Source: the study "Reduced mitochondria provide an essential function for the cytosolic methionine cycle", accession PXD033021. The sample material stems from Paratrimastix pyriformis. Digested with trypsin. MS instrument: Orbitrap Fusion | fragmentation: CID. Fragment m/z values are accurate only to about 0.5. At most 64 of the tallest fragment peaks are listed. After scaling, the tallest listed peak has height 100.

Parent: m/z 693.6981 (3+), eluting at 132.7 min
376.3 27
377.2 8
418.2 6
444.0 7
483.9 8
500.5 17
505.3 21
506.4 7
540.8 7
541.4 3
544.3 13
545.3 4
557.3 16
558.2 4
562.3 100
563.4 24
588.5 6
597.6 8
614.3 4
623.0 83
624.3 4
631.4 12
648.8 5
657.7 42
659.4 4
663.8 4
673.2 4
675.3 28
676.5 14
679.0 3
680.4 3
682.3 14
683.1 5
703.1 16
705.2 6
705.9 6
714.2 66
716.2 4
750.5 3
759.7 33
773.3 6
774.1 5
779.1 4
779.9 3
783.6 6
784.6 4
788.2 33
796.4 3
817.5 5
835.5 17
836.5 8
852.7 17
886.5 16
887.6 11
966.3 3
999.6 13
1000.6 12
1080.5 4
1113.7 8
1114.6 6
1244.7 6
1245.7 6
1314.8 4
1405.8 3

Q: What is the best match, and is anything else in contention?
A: [+229.1629]-GWDQGLLNMC[+57.0215]IGEK[+229.1629] [0.99]

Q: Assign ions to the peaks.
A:
- 562.3: y3+
- 623.0: b9++
- 759.7: b11++
- 788.2: b12++
- 675.3: y4+
- 376.3: y1+
- 563.4: y3+ isotope
- 505.3: y2+
- 835.5: y5+
- 852.7: b13++
- 500.5: b7++
- 703.1: b10++
- 557.3: b8++
- 886.5: b6+
- 676.5: y4+ isotope
- 682.3: y10++
- 544.3: y3-H2O+
- 999.6: b7+
- 887.6: b6+ isotope
- 836.5: y5+ isotope
- 483.9: y6++
- 1113.7: b8+
- 377.2: y1+ isotope
- 506.4: y2+ isotope
- 540.8: y7++
- 1114.6: b8+ isotope
- 1244.7: b9+
- 773.3: b5+
- 418.2: y5++
- 817.5: y5-H2O+
- 1080.5: y7+
- 545.3: y3-H2O+ isotope
- 716.2: b4+
- 750.5: b11-H2O++

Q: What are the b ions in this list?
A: b4, b5, b6, b7, b8, b9, b10, b11, b12 and b13.

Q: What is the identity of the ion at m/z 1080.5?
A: The ion at m/z 1080.5 is y7+, corresponding to the last 7 residues (NMCIGEK), charge 1+.

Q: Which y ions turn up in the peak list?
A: y1, y2, y3, y4, y5, y6, y7 and y10.